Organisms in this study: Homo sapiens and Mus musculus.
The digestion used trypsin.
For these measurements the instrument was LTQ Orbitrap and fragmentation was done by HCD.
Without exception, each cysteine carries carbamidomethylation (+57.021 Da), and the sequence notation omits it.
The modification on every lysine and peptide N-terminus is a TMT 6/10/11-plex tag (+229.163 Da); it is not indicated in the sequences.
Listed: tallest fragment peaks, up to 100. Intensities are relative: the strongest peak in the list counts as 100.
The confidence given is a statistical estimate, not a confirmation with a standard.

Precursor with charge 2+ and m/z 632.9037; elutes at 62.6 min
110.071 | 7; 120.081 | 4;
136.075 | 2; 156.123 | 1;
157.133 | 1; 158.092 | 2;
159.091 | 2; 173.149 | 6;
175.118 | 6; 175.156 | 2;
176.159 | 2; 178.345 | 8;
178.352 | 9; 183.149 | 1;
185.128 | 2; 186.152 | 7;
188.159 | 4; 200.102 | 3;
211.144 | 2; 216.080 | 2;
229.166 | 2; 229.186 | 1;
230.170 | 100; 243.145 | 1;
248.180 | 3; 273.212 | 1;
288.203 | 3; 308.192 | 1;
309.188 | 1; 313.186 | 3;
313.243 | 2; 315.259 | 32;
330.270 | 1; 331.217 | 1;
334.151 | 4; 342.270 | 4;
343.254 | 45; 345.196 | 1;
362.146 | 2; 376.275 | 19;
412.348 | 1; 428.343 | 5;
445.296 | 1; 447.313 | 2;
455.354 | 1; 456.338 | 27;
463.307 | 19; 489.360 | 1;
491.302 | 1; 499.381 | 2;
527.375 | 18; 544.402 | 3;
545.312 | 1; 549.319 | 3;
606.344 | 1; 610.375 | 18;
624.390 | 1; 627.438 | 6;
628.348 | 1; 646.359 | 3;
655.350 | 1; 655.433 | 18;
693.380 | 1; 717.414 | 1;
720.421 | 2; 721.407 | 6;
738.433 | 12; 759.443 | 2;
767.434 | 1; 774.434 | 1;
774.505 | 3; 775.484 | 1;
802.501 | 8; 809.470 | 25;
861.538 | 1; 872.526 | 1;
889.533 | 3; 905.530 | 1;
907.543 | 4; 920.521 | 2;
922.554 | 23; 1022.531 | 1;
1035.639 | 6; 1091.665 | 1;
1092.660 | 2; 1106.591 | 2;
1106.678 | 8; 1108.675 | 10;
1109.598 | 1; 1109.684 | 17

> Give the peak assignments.
376.275 (y1 +K), 463.307 (y2 +S), 610.375 (y3 +F), 738.433 (y4 +Q), 809.470 (y5 +A), 922.554 (y6 +I), 343.254 (b1 +I), 456.338 (b2 +I), 527.375 (b3 +A), 655.433 (b4 +Q), 802.501 (b5 +F), 889.533 (b6 +S), 445.296 (y2-18), 720.421 (y4-18), 721.407 (y4-17), 905.530 (y6-17), 315.259 (a1), 428.343 (a2), 499.381 (a3), 627.438 (a4), 774.505 (a5), 861.538 (a6), 624.390 (prec-17^2), 157.133 (internal IA-28), 185.128 (internal IA), 200.102 (internal AQ), 313.186 (internal IAQ), 120.081 (immonium F), 230.170 (tag ion)

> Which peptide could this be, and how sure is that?
1. IIAQFSK: 0.99

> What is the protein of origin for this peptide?
Protein broad-minded (TBC1D32, Q96NH3, Homo sapiens), residues 584 to 590; it is shared, with other genes numbering 2.

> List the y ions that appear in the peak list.
y1, y2, y3, y4, y5 and y6.

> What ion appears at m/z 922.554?
The ion at m/z 922.554 is y6, corresponding to the last 6 residues (IAQFSK), charge 1+.

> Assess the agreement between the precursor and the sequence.
A theoretical m/z of 632.9051 puts the error at -2.2 ppm.